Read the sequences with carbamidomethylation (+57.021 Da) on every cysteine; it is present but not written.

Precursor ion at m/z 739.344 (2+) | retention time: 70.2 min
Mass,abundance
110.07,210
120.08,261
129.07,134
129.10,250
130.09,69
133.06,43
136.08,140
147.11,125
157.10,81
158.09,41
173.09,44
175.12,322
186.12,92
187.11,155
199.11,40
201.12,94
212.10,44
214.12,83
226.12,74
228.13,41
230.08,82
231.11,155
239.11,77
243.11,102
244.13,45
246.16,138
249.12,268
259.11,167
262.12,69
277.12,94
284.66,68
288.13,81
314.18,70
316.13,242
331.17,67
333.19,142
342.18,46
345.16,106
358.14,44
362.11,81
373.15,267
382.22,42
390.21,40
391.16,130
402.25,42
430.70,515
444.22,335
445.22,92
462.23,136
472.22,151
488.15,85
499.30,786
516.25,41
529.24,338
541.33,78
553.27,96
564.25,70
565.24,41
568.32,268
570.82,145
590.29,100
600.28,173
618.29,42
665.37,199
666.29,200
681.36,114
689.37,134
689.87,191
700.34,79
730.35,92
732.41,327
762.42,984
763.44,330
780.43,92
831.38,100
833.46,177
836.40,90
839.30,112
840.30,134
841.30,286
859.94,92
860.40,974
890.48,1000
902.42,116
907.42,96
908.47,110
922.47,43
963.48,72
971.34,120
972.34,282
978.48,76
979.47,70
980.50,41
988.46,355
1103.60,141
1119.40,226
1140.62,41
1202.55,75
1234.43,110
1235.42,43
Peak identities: [(175.12, "y1 +R"), (246.16, "y2 +A"), (402.25, "y4 +GV"), (499.30, "y5 +P"), (666.29, "y6 +S[+79.9663]"), (860.40, "y8 +PP"), (430.70, "y8²⁺"), (988.46, "y10 +GA"), (277.12, "b2 +EF"), (391.16, "b4 +GG"), (618.29, "b7 +VGA"), (158.09, "y1-NH3"), (568.32, "y6-H3PO4"), (665.37, "y7-H3PO4"), (333.19, "y7-H3PO4²⁺"), (762.42, "y8-H3PO4"), (833.46, "y9-H3PO4"), (890.48, "y10-H3PO4"), (1103.60, "y13-H3PO4"), (259.11, "b2-H2O"), (316.13, "b3-H2O"), (373.15, "b4-H2O"), (472.22, "b5-H2O"), (529.24, "b6-H2O"), (600.28, "b7-H2O"), (249.12, "a2"), (590.29, "a7"), (129.07, "internal-GA"), (129.10, "internal-GV-CO"), (157.10, "internal-GV"), (214.12, "internal-GGV"), (226.12, "internal-GAP"), (228.13, "internal-VGA"), (262.12, "internal-FGG"), (362.11, "internal-PPS[+79.9663]"), (120.08, "imm(F)")]
Candidate: EFGGVGAPPS[+79.9663]PGVAR
Confidence: confident, 99%
Modifications: phosphorylation on S10; Formula: C62H97N18O22P; Matched intensity: 58%; Bonds covered: 9 of 14; Protein match: Synaptojanin-1 (Synj1, Q8CHC4); Species: Mus musculus

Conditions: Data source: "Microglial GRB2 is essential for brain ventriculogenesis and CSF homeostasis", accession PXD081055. The sample originates from Mus musculus. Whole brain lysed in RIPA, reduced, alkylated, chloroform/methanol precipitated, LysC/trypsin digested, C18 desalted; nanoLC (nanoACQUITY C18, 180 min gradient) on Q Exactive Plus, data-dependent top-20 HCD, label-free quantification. Sample conditions: material: whole brain; genotype: wild type (Grb2 fl/fl control). enzyme=trypsin. The instrument in this experiment was Q Exactive Plus; ions were fragmented by HCD.